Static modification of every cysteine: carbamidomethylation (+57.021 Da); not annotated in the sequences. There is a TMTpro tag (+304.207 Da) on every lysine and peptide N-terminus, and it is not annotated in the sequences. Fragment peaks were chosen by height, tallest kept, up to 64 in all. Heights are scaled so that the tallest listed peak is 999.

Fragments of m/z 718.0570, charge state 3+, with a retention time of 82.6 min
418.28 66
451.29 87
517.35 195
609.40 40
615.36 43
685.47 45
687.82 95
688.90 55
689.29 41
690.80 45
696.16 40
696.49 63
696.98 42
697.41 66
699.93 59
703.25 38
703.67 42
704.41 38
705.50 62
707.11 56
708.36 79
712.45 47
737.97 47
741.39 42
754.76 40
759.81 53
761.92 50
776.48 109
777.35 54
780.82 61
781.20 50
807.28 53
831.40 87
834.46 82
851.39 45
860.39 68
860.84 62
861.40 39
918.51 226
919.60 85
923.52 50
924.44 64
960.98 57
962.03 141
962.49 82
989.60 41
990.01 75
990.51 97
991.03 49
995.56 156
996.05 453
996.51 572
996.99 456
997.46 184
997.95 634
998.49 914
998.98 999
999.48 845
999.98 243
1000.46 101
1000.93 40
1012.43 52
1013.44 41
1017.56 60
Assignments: {"y1": 451.29, "y7^2": 615.36, "y11^2": 831.40, "b5": 776.48, "b6": 923.52, "y4-NH3": 834.46, "b5 iso1": 777.35}
Ranking:
* GETALFMCSPFRK | 90%
PTMs: only the fixed ones | Precursor mass error: +1.2 ppm | Share of listed intensity explained: 6% | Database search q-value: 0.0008 | Order not shown by the fragments: G1-E2, T3-L5, M7-R12

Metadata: The sample was taken from Macaca mulatta. Experimental condition: run type: fraction series; material: seminal fluid; mixed conditions: pre-THC, moderate THC, heavy THC and post-discontinuation samples plus pooled reference. Cleavage enzyme: trypsin. Instrument used: Orbitrap Fusion. Low-resolution MS/MS; allow 0.5 m/z on fragment masses.